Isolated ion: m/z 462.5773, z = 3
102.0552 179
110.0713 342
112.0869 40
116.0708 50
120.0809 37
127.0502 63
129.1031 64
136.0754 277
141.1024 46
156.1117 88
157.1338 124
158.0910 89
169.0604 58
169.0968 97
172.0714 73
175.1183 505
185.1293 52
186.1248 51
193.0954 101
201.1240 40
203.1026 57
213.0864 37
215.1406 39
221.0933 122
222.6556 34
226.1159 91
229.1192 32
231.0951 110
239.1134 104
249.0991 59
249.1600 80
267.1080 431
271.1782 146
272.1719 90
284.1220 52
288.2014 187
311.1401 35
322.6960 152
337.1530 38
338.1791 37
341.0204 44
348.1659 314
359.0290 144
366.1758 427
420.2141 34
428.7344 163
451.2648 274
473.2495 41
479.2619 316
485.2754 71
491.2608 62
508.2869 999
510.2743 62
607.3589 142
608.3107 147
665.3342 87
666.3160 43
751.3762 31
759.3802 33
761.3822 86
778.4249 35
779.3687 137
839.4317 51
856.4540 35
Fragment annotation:
175.1183,y1
288.2014,y2
451.2648,y3
508.2869,y4
607.3589,y5
778.4249,y7
267.1080,b2
366.1758,b3
479.2619,b4
608.3107,b5
665.3342,b6
779.3687,b7
158.0910,y1-NH3
271.1782,y2-NH3
491.2608,y4-NH3
761.3822,y7-NH3
249.0991,b2-H2O
348.1659,b3-H2O
239.1134,a2
338.1791,a3
751.3762,a7
172.0714,int(GN)
193.0954,int(GY-CO)
201.1240,int(EV-CO)
221.0933,int(GY)
229.1192,int(EV)
102.0552,E immonium
110.0713,H immonium
112.0869,R-NH3 immonium
136.0754,Y immonium
Candidates:
* HEVLEGNVGYLR	confident, 99%
Calculated mass: 1384.7099 Da
Matched intensity: 72%
Backbone bonds with an ion: 10 of 11
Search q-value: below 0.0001
Observed mass: 1384.710 Da
Order not shown by the fragments: H1-E2

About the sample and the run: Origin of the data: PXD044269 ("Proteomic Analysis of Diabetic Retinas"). Sample origin: Mus musculus. The study asks how diabetes changes the retinal proteome and O-glycoproteome in mice. Retinas from streptozotocin-induced diabetic and vehicle-treated control mice were taken 12 weeks after injection and analysed by global GeLC-MS/MS proteomics, with a separate O-glycan enriched workflow. Recorded for this sample: strain: C57BL/6J; material: retina; extract: global proteome (no glycan enrichment). Proteins were proteolysed with trypsin. MS instrument: LTQ Orbitrap Velos | fragmentation: HCD.